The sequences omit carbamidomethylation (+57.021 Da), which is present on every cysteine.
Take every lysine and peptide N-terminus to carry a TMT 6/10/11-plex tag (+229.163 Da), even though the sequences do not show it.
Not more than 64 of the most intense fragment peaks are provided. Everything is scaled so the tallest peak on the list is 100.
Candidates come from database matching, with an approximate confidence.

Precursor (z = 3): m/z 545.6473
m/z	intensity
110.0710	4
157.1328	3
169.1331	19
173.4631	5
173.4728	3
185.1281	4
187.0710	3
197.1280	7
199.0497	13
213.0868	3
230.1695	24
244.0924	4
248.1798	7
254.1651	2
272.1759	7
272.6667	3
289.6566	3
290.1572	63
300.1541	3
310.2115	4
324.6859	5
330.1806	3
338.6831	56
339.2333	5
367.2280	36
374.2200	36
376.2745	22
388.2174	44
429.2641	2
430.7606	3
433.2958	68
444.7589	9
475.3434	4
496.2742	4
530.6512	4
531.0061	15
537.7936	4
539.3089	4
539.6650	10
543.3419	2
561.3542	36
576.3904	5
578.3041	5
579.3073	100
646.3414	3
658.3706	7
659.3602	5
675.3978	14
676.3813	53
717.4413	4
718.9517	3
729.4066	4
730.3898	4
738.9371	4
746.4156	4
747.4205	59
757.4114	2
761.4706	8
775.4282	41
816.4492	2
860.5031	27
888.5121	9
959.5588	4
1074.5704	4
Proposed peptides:
1) HPDPVLADQGK	99%
Monoisotopic mass: 1633.9194 Da | Share of listed intensity explained: 81% | Cleavages seen: 9 of 10 | Taxon: Chaetomium thermophilum | Neutral mass: 1633.920 Da
Peak labels: 110.0710 [immonium H], 157.1328 [int. LA-CO], 169.1331 [int. PV-CO], 185.1281 [int. LA], 187.0710 [int. AD], 197.1280 [int. PV], 213.0868 [int. PD], 230.1695 [intact tag], 244.0924 [int. DQ], 272.6667 [y3-NH3²⁺], 290.1572 [b3²⁺], 300.1541 [int. LAD], 310.2115 [int. PVL], 330.1806 [y4-NH3²⁺], 338.6831 [b4²⁺], 339.2333 [a1], 367.2280 [b1], 376.2745 [y1], 388.2174 [b5²⁺], 433.2958 [y2], 444.7589 [b6²⁺], 496.2742 [int. PVLAD], 537.7936 [b8²⁺], 543.3419 [y3-H2O], 561.3542 [y3], 579.3073 [b3], 658.3706 [y4-H2O], 659.3602 [y4-NH3], 676.3813 [y4], 729.4066 [y5-H2O], 730.3898 [y5-NH3], 747.4205 [y5], 757.4114 [b5-H2O], 775.4282 [b5], 860.5031 [y6], 888.5121 [b6], 1074.5704 [b8]

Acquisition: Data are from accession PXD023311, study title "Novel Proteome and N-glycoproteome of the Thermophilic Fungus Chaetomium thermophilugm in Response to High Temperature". The sample is from Thermochaetoides thermophila. Sample details: strain: CGMCC 3.17990; material: mycelium; medium: CCM medium; time: 3 days growth; temperature: 30, 50 and 55 °C mixed in one TMT set; fraction: 10. Digested with trypsin. Instrument = Q Exactive Plus; fragmentation = HCD.